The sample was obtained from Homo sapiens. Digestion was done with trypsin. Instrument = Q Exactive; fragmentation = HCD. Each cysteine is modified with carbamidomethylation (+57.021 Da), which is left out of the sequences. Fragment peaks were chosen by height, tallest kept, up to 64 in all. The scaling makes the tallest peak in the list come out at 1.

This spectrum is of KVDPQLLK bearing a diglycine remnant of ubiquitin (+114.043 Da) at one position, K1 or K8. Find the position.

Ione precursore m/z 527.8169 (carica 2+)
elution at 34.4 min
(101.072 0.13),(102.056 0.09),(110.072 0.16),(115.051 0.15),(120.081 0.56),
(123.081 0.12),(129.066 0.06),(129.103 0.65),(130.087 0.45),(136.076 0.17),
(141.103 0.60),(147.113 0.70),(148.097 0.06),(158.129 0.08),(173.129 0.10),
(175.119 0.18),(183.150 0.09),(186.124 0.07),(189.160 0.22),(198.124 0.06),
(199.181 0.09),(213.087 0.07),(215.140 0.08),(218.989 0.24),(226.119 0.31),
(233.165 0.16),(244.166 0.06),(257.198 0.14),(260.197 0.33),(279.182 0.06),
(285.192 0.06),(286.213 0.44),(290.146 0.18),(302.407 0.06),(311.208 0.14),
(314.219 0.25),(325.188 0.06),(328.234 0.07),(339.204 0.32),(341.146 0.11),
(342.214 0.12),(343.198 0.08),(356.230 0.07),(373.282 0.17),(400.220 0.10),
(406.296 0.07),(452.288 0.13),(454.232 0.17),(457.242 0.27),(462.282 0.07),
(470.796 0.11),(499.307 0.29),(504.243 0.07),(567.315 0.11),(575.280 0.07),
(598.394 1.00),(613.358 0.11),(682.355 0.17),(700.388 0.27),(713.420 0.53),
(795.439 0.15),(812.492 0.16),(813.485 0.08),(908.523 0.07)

The fragment evidence, y1 at 147.113, y5 at 598.394 and y6 at 713.420, agrees with K1 but not with K8. The answer is K1, corresponding to K[GG]VDPQLLK.

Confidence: almost certain
Marked peaks:
* 101.07 = immonium Q
* 129.10 = y1-H2O
* 130.09 = y1-NH3
* 147.11 = y1
* 260.20 = y2
* 314.22 = a2
* 325.19 = b2-NH3
* 339.20 = int(PQL)
* 341.15 = int(DPQ)
* 342.21 = b2
* 373.28 = y3
* 452.29 = int(PQLL)
* 454.23 = int(DPQL)
* 457.24 = b3
* 598.39 = y5
* 682.36 = b5
* 713.42 = y6
* 795.44 = b6
* 812.49 = y7
* 908.52 = b7